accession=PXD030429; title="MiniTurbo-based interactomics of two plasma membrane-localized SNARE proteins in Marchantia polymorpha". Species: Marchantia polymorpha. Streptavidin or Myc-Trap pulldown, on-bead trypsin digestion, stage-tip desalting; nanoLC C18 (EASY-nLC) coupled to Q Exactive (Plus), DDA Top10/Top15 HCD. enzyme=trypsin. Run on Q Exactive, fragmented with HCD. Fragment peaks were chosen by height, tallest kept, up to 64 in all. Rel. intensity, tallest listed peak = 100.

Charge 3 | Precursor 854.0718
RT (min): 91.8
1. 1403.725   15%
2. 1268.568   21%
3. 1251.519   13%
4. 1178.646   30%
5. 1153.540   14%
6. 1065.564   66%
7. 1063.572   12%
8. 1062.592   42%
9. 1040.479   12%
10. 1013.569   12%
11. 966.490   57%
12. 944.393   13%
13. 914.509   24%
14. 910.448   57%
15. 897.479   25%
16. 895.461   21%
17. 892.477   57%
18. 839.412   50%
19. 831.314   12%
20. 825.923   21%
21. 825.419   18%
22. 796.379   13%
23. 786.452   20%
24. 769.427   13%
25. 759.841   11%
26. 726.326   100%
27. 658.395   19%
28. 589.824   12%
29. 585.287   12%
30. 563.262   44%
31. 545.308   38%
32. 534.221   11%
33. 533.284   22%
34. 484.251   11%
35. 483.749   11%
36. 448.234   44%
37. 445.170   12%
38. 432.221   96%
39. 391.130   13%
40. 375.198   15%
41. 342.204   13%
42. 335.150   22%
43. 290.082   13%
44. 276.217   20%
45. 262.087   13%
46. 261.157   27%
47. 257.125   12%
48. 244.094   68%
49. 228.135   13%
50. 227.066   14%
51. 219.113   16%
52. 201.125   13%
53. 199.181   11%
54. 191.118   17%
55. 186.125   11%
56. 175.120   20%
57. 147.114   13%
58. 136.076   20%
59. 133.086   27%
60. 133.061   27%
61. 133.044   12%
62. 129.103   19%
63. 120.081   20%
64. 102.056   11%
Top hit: DQNSAGEEINVTC(cam)EVQQLLGNNK
Match probability: 99%
Mods: carbamidomethylation on C13
Monoisotopic mass: 2559.1871 Da
Share of listed intensity explained: 30%
Bond coverage: 13 of 22
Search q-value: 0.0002
Organism: Marchantia polymorpha
Observed mass: 2559.194 Da
Residues whose order the peaks leave open: D1-Q2, N3-S4, A5-E8, N10-E14
Fragment ions:
- Imm-E, 102.056
- y1-H2O, 129.103
- Imm-C(cam), 133.044
- y1, 147.114
- b2-NH3, 227.066
- b2, 244.094
- y2, 261.157
- y3, 375.198
- internal TC(cam)E, 391.130
- y4, 432.221
- b4, 445.170
- y5, 545.308
- y6, 658.395
- y7-NH3, 769.427
- y7, 786.452
- b8, 831.314
- y8-NH3, 897.479
- y8, 914.509
- b9, 944.393
- y9, 1013.569